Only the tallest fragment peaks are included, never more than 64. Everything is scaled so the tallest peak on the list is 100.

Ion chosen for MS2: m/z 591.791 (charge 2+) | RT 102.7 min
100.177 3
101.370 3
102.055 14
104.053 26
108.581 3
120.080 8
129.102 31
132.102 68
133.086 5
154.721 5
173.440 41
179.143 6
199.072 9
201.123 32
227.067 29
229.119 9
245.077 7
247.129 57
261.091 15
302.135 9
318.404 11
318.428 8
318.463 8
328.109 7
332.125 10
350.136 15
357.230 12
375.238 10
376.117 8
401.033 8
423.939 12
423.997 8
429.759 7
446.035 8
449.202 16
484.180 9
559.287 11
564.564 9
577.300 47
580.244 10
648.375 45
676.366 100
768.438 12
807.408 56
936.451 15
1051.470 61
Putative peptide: KVFSDVMEDL
Confidence in the match: 0.99
Chemical formula: C52H83N11O18S
Theoretical neutral mass: 1181.5638 Da
Share of listed intensity explained: 72%
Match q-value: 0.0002
From protein: Ribonucleoside-diphosphate reductase large subunit (RRM1, P23921)
Location: 92-101
Organism: Homo sapiens
Measured neutral mass: 1181.567 Da
Residues the ladder does not order: K1-F3, S4-D5
Annotated peaks:
102.06  imm. E
104.05  imm. M
120.08  imm. F
132.10  y1
227.07  int. ED-H2O
229.12  y2-H2O
245.08  int. ED
247.13  y2
261.09  int. ME
302.14  int. SDV
332.13  int. FSD-H2O
350.14  int. FSD
357.23  b3-H2O
375.24  b3
376.12  int. MED
449.20  int. VFSD
559.29  b5-H2O
577.30  b5
648.38  a6
676.37  b6
807.41  b7
936.45  b8
1051.47  b9

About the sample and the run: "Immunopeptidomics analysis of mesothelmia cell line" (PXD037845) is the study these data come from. This sample is of Homo sapiens origin. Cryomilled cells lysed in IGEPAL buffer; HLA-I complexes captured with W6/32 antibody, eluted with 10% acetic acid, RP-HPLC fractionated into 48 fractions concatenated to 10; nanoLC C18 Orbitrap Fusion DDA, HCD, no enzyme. The peptides were measured without protease digestion. What were the spectra measured on? Orbitrap Fusion.